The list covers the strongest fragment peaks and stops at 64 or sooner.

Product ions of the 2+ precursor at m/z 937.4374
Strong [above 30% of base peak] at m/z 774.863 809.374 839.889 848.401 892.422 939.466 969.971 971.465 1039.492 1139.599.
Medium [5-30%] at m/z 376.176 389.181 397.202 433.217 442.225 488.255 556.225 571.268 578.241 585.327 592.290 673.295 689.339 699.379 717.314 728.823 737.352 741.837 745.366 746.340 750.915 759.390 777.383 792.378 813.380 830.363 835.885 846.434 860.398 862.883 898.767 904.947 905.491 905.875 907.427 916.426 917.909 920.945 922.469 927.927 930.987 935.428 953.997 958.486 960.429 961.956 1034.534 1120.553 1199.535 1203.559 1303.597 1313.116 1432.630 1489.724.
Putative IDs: {"GLEAAETYFN(+0.98)SLDDSIK": 0.70}
Observed mass: 1872.860 Da
Matched peaks: y8 at 892.422, y9 at 1039.492, b6 at 571.268, y7 at 777.383, y7-H2O at 759.390, y12 at 1432.630, y11 at 1303.597, b5 at 442.225

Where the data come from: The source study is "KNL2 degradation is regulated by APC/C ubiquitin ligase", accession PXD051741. Sample species: Arabidopsis thaliana. Recorded for this sample: extract: IgG bead affinity purification, in-gel tryptic digest. Proteolysis: trypsin. What were the spectra measured on? maXis.